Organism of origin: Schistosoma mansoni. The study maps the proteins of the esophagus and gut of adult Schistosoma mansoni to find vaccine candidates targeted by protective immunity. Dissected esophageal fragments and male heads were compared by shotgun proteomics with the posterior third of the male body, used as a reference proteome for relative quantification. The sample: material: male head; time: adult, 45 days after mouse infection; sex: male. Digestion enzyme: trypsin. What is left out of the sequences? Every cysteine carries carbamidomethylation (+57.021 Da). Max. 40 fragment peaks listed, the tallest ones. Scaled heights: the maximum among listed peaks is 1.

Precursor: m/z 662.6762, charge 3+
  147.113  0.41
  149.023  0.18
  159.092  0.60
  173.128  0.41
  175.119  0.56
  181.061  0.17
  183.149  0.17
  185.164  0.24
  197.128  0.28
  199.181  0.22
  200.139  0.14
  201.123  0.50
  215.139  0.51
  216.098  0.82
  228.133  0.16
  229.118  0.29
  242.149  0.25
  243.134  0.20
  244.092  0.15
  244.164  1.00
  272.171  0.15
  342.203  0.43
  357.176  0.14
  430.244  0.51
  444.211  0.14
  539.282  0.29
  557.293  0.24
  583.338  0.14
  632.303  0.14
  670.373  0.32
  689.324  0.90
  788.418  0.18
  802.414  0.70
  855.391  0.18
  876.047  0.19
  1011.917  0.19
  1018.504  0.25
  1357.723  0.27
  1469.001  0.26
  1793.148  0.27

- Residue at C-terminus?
  That is lysine (K).

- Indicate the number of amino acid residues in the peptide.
  Number of residues: 18.

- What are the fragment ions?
  244.164 y2, 689.324 y6, 216.098 b2, 802.414 y7, 159.092 imm(W), 430.244 y3, 215.139 internal EI-CO, 201.123 internal ID-CO, 342.203 internal IDL, 147.113 y1, 670.373 b6, 229.118 internal ID, 539.282 b5-H2O, 242.149 internal QI, 557.293 b5, 243.134 internal EI, 228.133 internal QV, 632.303 y5, 200.139 internal QV-CO, 357.176 internal QID, 444.211 b4

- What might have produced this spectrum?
  SQIDLLQVASEIGSDWPK (confidence 99%)

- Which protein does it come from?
  Putative ankyrin 2,3/unc44 (A0A3Q0KP19), residues 1603 to 1620 (other genes whose proteins hold it: 1).